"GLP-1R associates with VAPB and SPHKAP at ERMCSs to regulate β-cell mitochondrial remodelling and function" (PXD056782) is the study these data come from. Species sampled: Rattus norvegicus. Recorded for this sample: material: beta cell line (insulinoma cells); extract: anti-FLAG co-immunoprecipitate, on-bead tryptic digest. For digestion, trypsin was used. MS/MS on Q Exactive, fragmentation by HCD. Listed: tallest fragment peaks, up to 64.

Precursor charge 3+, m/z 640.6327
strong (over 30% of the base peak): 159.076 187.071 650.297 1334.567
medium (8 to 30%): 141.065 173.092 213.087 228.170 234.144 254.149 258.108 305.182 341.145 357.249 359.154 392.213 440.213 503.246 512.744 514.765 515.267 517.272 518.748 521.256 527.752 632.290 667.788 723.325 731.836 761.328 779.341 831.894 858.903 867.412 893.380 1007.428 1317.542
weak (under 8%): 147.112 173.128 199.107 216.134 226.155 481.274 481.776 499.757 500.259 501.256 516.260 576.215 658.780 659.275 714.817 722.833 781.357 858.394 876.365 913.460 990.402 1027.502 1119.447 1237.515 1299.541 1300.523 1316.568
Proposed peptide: DAATVKPTENNEEESASK
Match probability: 99%
Elemental formula: C77H126N22O35; Precursor mass error: +0.4 ppm; Explained intensity: 79%; Bond coverage: 15 of 17; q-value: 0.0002; Residues whose order the peaks leave open: D1-A2, T8-E9
Annotated peaks: 147.112 y1, 159.076 a2, 173.092 internal AT, 187.071 b2, 199.107 internal PT, 216.134 y2-18, 226.155 internal KP, 228.170 internal VK, 234.144 y2, 258.108 b3, 305.182 y3, 341.145 b4-18, 359.154 b4, 392.213 y4, 440.213 b5-18, 503.246 y5-18, 521.256 y5, 632.290 y6-18, 650.297 y6, 658.780 y12-18^2, 659.275 y12-17^2, 667.788 y12^2, 722.833 y13-18^2, 723.325 y13-17^2, 731.836 y13^2, 761.328 y7-18, 779.341 y7, 831.894 y15^2, 858.903 y16-17^2, 867.412 y16^2, 893.380 y8, 913.460 b9, 990.402 y9-17, 1007.428 y9, 1027.502 b10, 1119.447 y10-17, 1237.515 y11, 1316.568 y12-18, 1317.542 y12-17, 1334.567 y12